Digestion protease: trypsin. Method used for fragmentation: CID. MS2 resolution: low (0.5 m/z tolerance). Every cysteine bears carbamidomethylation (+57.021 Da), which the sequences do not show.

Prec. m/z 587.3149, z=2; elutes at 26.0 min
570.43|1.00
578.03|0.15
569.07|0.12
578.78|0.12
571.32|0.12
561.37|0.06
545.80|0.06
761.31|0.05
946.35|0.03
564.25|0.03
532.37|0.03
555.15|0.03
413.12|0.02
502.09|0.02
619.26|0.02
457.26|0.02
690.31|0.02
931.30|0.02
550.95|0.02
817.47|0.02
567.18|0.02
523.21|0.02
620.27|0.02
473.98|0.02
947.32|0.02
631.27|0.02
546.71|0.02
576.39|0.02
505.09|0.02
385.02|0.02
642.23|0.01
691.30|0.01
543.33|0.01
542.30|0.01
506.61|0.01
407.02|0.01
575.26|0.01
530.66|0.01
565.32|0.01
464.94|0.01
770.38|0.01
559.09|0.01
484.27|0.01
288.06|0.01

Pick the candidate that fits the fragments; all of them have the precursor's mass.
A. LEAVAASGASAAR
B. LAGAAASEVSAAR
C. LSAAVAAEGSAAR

A
Totals of matched b and y ions: 11 for A, 3 for B and 2 for C.

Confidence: almost certain, 99%
Fragment matches:
b(4)+ 413.12
y(6)+ 532.37
b(6)+ 555.15
precursor-H2O++ 578.03
y(9)+ 761.31